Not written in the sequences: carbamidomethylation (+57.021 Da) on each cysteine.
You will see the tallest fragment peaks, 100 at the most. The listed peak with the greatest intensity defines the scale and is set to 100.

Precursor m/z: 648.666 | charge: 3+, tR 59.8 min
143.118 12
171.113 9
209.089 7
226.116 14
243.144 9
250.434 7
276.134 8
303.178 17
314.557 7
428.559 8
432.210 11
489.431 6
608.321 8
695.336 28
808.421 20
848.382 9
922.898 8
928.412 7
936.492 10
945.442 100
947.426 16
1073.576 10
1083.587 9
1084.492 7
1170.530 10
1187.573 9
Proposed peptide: VGIATDSLNKPWTEEQR
How sure: 90%
Alternatives: -
Formula: C84H134N24O29
Cleavages seen: 4 of 16
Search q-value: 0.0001
Protein: DNA-directed RNA polymerase subunit beta' (rpoC, Q97NQ8)
Residues: 538-554
Neutral mass: 1942.976 Da
Fragment annotation: 303.178 = y2+, 848.382 = y6+, 928.412 = y7-NH3+, 945.442 = y7+, 1187.573 = y9+

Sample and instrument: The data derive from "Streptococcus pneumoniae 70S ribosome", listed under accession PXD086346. Taxon: Streptococcus pneumoniae TIGR4. The digestion used trypsin. Which instrument? Q Exactive HF.